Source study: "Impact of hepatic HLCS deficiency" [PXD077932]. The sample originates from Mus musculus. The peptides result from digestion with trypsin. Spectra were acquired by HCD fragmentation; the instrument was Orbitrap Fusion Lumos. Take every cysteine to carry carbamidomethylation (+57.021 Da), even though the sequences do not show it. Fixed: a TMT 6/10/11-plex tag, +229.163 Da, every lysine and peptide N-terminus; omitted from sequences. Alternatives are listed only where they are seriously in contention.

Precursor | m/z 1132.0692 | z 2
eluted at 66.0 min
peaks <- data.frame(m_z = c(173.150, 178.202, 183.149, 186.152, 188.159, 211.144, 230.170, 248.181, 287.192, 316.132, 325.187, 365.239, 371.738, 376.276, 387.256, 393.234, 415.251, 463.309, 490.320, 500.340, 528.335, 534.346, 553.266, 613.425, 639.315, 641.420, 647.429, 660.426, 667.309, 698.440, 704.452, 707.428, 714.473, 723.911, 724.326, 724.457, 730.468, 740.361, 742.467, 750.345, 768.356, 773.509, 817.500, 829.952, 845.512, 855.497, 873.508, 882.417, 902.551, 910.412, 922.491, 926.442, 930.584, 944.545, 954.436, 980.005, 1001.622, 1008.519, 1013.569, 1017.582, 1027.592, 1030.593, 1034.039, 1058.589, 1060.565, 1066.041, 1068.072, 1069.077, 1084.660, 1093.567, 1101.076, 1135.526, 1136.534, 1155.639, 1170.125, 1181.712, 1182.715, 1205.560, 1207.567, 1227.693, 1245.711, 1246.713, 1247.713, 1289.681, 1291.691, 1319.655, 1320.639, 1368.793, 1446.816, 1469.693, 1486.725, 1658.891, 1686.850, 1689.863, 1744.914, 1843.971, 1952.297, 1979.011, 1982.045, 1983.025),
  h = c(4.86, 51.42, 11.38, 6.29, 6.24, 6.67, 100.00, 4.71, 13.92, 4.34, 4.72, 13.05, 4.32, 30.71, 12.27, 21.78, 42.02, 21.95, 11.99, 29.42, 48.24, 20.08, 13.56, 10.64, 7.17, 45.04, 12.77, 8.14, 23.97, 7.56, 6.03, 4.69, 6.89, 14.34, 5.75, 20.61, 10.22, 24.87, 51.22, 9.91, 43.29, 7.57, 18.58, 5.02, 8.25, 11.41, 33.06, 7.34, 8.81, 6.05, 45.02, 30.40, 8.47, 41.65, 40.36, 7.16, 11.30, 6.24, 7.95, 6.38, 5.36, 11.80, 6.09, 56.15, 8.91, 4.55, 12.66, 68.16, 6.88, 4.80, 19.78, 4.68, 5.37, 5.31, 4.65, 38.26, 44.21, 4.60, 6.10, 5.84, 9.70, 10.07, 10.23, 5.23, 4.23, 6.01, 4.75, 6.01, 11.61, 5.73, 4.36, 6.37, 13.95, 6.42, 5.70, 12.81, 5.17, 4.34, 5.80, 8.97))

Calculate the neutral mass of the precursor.
It comes to 2262.124 Da, via (m/z − 1.00728) × 2.

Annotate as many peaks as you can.
376.276 [y1+ +K], 463.309 [y2+ +S], 534.346 [y3+ +A], 647.429 [y4+ +L], 393.234 [b1+ +Y], 553.266 [b2+ +C], 667.309 [b3+ +N], 768.356 [b4+ +T], 954.436 [b5+ +W], 730.468 [y5-CH4SO+], 817.500 [y6-CH4SO+], 930.584 [y7-CH4SO+], 1001.622 [y8-CH4SO+], 1245.711 [y10-CH4SO+], 1291.691 [y10-H2O+], 750.345 [b4-H2O+], 1205.560 [b8-CH4SO+], 365.239 [a1+], 639.315 [a3+], 740.361 [a4+], 926.442 [a5+], 230.170 [tag ion], 1246.713 [y10-CH4SO+ isotope], 1247.713 [y10-CH4SO+ 2nd isotope]

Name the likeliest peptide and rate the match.
YCNTWPM[Oxidation]AISM[Oxidation]LASK
How sure: 99%

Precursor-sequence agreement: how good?
With a calculated m/z of 1132.0699, the error comes to -0.6 ppm.

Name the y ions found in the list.
y1, y2, y3 and y4.